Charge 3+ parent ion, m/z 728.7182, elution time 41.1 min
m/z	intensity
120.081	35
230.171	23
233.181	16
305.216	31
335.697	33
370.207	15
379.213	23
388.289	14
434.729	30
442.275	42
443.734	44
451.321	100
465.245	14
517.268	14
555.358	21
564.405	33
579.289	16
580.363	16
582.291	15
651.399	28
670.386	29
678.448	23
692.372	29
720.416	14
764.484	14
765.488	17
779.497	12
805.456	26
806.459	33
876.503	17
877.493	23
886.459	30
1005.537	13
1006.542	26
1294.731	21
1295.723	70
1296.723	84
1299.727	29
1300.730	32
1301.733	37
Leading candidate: (+304.21)-HIDSEFEENTNLK(+304.21)
Chance of being right: 99%
Mods: a TMTpro tag on the N-terminus and a TMTpro tag on K13; Elemental formula: C83[13C]14H152N20[15N]4O32; Share of listed intensity explained: 45%; Cleavages seen: 10 of 12; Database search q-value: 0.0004; Source protein: Swi5-dependent recombination DNA repair protein 1 homolog (SFR1, Q86XK3); Species: Homo sapiens; Measured neutral mass: 2183.133 Da; Order not shown by the fragments: E7-N9
Peak assignments: 120.081: immonium F; 305.216: intact tag; 335.697: b3++; 370.207: b4-H2O++; 379.213: b4++; 434.729: b5-H2O++; 442.275: b1+; 443.734: b5++; 451.321: y1+; 517.268: b6++; 555.358: b2+; 564.405: y2+; 670.386: b3+; 678.448: y3+; 779.497: y4+; 886.459: b5+
Another precursor seems to contribute: (+304.21)-C(+57.02)NLLAEK(+304.21)/2 at m/z 728.43, with 579.289: b2+; 580.363: y2+; 651.399: y3+; 692.372: b3+; 764.484: y4+; 805.456: b4+; 1005.537: b6+

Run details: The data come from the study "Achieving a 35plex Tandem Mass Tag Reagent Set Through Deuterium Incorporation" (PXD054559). Species: Homo sapiens. The sample: material: cells. Digested with trypsin. Fragmentation mode: HCD.